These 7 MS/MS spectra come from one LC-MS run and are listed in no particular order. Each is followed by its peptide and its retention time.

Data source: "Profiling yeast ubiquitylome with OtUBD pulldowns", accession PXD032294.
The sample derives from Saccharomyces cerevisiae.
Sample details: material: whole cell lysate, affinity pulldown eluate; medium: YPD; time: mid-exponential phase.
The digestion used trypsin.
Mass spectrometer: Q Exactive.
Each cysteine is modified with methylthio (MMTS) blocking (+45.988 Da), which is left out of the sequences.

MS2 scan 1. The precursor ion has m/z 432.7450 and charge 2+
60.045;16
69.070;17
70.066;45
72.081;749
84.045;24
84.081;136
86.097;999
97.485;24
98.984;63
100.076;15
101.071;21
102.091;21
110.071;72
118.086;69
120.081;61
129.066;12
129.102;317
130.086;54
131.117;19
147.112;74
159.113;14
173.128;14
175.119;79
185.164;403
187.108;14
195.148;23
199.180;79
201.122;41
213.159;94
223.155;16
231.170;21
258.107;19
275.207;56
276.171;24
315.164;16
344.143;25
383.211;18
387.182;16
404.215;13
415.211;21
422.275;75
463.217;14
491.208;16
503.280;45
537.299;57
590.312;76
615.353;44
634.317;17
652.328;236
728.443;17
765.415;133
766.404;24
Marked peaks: 147.11 = y1; 275.21 = y2; 422.28 = y3; 537.30 = y4; 652.33 = y5; 765.42 = y6; 383.21 = y6(2+); 213.16 = b2; 129.10 = y1-H2O; 130.09 = y1-NH3; 634.32 = y5-H2O; 195.15 = b2-H2O; 185.16 = a2; 276.17 = internal FK; 344.14 = internal LDD; 491.21 = internal LDDF; 72.08 = Imm-V; 84.08 = Imm-K-NH3; 86.10 = Imm-L/I; 120.08 = Imm-F
Putative peptide: VLDDFKK, probability 0.99
Recorded at 43.9 min

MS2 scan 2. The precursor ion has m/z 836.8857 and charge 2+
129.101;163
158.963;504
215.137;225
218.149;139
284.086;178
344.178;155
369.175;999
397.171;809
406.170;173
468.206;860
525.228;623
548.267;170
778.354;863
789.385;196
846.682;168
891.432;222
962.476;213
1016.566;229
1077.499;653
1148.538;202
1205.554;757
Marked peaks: 218.15 = y2; 548.27 = y5; 778.35 = y7; 891.43 = y8; 962.48 = y9; 1077.50 = y10; 1148.54 = y11; 1205.55 = y12; 284.09 = b3; 397.17 = b4; 468.21 = b5; 525.23 = b6; 129.10 = y1-H2O; 369.18 = a4; 215.14 = internal LT; 344.18 = internal LTE
Putative peptide: (-17.03)-QGDLAGADALTENTDAK, probability 0.99
Recorded at 94.3 min

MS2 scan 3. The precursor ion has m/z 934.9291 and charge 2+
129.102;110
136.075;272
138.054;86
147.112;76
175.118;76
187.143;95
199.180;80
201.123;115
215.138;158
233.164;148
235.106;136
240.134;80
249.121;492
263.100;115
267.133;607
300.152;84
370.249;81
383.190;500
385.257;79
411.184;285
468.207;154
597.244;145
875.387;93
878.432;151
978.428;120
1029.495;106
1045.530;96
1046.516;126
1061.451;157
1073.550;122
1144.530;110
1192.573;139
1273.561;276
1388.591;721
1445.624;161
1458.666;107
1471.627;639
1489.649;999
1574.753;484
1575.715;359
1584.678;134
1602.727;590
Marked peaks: 267.13 = y2; 1458.67 = y12; 411.18 = b4; 468.21 = b5; 597.24 = b6; 1029.50 = b9; 1144.53 = b10; 1273.56 = b11; 1388.59 = b12; 1489.65 = b13; 1602.73 = b14; 875.39 = b15(2+); 249.12 = y2-H2O; 1471.63 = b13-H2O; 383.19 = a4; 187.14 = internal TL-CO; 215.14 = internal TL; 300.15 = internal ADI; 136.08 = Imm-Y
Putative peptide: (-17.03)-QADIGEYLRDEDTLFT, probability 0.99
Recorded at 159.3 min

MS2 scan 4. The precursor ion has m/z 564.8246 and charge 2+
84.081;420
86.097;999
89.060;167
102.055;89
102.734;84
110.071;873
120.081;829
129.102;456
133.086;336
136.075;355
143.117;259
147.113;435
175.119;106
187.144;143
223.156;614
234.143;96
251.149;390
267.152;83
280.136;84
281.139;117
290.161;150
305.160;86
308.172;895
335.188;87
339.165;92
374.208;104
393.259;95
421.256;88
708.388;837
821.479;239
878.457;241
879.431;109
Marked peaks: 147.11 = y1; 234.14 = y2; 335.19 = y3; 708.39 = y6; 821.48 = y7; 308.17 = b3; 421.26 = b4; 129.10 = y1-H2O; 290.16 = b3-H2O; 143.12 = a2; 393.26 = a4; 223.16 = internal IH-CO; 251.15 = internal IH; 374.21 = internal IPY; 84.08 = Imm-K-NH3; 86.10 = Imm-L/I; 110.07 = Imm-H; 136.08 = Imm-Y
Putative peptide: GIHIPYLTSK, probability 0.99
Recorded at 106.5 min

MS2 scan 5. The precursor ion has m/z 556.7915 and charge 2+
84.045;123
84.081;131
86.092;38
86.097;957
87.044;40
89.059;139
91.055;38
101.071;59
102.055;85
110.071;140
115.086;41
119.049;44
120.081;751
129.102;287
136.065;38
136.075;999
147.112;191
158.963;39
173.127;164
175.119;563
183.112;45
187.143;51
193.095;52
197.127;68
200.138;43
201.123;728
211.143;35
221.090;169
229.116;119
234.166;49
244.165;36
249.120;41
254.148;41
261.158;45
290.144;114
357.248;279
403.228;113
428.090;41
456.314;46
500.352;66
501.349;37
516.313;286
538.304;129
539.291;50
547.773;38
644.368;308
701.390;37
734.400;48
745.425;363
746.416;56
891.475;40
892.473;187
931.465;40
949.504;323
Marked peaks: 175.12 = y1; 290.14 = y2; 403.23 = y3; 516.31 = y4; 644.37 = y5; 745.43 = y6; 892.47 = y7; 949.50 = y8; 221.09 = b2; 193.10 = a2; 201.12 = internal LD-CO; 229.12 = internal LD; 249.12 = internal FT; 84.05 = Imm-Q-NH3; 86.10 = Imm-L/I; 101.07 = Imm-Q; 120.08 = Imm-F; 136.08 = Imm-Y
Putative peptide: YGFTQLLDR, probability 0.99
Recorded at 120.2 min

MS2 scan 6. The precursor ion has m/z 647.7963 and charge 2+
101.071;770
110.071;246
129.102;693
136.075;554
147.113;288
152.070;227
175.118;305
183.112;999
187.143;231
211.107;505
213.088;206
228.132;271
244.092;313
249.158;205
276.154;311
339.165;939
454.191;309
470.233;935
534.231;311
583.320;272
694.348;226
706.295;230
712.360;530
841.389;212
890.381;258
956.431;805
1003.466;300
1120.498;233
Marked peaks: 147.11 = y1; 276.15 = y2; 470.23 = y4; 583.32 = y5; 712.36 = y6; 956.43 = y8; 211.11 = b2; 339.17 = b3; 454.19 = b4; 129.10 = y1-H2O; 694.35 = y6-H2O; 534.23 = y9-NH3(2+); 183.11 = a2; 228.13 = internal VQ; 244.09 = internal QD; 101.07 = Imm-Q; 110.07 = Imm-H
Putative peptide: (-17.03)-QVQDEELGHEK, probability 0.99
Recorded at 49.5 min

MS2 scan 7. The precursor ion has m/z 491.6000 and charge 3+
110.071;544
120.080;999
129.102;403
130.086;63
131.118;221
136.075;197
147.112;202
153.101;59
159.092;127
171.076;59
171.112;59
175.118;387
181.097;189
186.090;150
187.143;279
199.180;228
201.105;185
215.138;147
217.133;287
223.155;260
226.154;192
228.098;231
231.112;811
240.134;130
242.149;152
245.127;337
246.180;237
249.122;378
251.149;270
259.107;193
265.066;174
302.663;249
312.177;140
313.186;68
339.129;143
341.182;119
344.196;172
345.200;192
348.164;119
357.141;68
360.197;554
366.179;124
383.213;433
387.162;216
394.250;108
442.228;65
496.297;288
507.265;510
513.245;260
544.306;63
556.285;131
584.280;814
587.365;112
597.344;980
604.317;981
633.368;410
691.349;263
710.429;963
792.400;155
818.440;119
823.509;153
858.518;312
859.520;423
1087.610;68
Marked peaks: 175.12 = y1; 312.18 = y2; 383.21 = y3; 496.30 = y4; 597.34 = y5; 710.43 = y6; 823.51 = y7; 259.11 = b2-H2O; 387.16 = b3-H2O; 249.12 = a2; 110.07 = Imm-H; 120.08 = Imm-F
Putative peptide: EFQGSTILTIAHR, probability 0.99
Recorded at 102.2 min